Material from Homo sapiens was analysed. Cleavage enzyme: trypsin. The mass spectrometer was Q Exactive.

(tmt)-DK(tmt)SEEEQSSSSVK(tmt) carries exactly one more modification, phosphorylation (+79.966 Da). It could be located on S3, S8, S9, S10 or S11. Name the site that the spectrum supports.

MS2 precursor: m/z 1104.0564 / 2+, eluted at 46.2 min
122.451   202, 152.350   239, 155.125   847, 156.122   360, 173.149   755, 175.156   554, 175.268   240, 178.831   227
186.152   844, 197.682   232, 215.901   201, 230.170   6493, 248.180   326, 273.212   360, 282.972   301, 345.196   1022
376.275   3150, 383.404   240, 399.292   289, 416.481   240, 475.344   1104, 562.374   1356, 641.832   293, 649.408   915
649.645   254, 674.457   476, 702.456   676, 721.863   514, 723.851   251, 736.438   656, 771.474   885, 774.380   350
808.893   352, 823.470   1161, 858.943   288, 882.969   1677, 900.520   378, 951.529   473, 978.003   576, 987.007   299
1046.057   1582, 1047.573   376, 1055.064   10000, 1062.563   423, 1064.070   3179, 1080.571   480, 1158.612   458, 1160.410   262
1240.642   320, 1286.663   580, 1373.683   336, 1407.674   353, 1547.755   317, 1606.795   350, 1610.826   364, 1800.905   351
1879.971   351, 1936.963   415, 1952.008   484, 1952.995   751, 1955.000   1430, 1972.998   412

Compatible with y6 at 823.470, y7 at 951.529 and y8 at 1080.571: S3. Not compatible: S8. Placement on S3 fits y5 at 736.438, y6 at 823.470 and y8 at 1080.571; placement on S9 does not. ion(s): y4 at 649.408, y5 at 736.438 and y6 at 823.470 | fits: S3 | does not fit: S10. The modification is on S3: (tmt)-DK(tmt)S(ph)EEEQSSSSVK(tmt).

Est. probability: 0.99
Ions assigned:
- cleaved tag, 230.170
- b1, 345.196
- y1, 376.275
- y2, 475.344
- y3, 562.374
- y4, 649.408
- a2, 674.457
- b2, 702.456
- y5, 736.438
- b3-H3PO4, 771.474
- b10-H3PO4++, 774.380
- y6, 823.470
- y12-H3PO4++, 882.969
- b4-H3PO4, 900.520
- y7, 951.529
- p-H3PO4++, 1055.064
- y8-H2O, 1062.563
- y8, 1080.571
- b6-H3PO4, 1158.612
- b7-H3PO4, 1286.663
- b8-H3PO4, 1373.683
- y11-H3PO4, 1407.674
- b10-H3PO4, 1547.755